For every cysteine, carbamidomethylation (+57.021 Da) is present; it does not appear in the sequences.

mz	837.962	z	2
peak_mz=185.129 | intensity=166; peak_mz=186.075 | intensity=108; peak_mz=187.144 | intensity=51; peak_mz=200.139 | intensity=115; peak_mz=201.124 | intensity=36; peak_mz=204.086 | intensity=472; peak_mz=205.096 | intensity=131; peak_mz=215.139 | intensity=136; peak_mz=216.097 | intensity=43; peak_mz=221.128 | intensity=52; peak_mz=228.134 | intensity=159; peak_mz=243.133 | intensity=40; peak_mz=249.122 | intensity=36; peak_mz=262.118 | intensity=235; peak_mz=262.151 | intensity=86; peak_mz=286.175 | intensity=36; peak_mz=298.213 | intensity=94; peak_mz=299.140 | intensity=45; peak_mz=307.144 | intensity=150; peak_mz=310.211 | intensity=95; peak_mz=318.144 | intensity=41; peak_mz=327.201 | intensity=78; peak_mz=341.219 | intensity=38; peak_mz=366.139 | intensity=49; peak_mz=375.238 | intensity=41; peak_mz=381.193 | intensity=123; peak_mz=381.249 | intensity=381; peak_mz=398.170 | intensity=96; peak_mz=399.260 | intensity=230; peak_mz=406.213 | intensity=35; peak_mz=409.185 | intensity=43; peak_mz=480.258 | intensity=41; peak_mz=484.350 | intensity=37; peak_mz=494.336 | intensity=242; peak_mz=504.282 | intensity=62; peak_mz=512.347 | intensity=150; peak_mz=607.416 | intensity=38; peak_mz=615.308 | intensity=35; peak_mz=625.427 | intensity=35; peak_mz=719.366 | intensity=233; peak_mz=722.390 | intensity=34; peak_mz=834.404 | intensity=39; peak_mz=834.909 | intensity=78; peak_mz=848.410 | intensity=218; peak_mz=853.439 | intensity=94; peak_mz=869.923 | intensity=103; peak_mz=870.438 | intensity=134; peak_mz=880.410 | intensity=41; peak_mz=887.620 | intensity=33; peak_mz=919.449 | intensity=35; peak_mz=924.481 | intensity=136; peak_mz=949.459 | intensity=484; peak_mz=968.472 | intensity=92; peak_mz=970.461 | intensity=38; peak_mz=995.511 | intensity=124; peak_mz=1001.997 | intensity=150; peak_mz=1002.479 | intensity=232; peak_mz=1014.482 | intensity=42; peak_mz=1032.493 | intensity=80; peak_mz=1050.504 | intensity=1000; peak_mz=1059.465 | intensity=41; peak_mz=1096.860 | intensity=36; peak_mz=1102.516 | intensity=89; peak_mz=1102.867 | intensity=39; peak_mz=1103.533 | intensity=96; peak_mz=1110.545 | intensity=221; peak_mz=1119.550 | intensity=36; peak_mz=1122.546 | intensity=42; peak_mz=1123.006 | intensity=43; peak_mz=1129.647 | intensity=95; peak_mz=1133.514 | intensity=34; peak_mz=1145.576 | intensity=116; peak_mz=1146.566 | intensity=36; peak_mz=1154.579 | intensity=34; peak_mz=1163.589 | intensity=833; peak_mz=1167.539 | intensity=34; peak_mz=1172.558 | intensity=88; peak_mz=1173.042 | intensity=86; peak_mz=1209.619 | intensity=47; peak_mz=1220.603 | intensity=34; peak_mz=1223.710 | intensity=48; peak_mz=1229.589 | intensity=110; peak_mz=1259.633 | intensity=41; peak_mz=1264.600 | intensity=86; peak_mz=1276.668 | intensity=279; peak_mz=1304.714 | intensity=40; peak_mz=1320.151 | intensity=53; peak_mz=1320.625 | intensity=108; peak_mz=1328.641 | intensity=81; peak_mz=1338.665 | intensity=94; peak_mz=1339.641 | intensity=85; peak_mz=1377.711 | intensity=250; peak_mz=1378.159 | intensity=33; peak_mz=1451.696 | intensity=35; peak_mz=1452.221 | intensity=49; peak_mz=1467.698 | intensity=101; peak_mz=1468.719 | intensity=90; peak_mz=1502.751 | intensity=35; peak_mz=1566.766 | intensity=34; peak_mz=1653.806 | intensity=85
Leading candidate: ALLTLLTTESQELSR (confidence 99%)
Theoretical neutral mass: 1673.9200 Da
Matched intensity: 48%
Bond coverage: 11 of 14
Taxon: Homo sapiens
Neutral mass: 1673.909 Da
Order not shown by the fragments: A1-L2, S10-Q11, S14-R15
Fragment assignments: 1050.50 y9; 1163.59 y10; 949.46 y8; 381.25 b4-H2O; 1276.67 y11; 1377.71 y12; 494.34 b5-H2O; 719.37 y6; 399.26 b4; 848.41 y7; 185.13 b2; 512.35 b5; 215.14 LT internal; 1145.58 y10-H2O; 298.21 b3; 262.15 y2; 1032.49 y9-H2O; 504.28 y4; 187.14 LT-CO internal; 216.10 SQ internal; 1259.63 y11-NH3; 375.24 y3; 243.13 EL internal; 607.42 b6-H2O; 484.35 a5; 1146.57 y10-NH3; 201.12 LS internal; 625.43 b6; 615.31 y5-NH3

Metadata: Source species: Homo sapiens. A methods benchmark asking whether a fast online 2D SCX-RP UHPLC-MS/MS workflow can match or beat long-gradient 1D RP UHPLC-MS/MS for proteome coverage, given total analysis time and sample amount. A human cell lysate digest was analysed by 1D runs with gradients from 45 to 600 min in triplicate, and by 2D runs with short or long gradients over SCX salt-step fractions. The fragmentation method was HCD.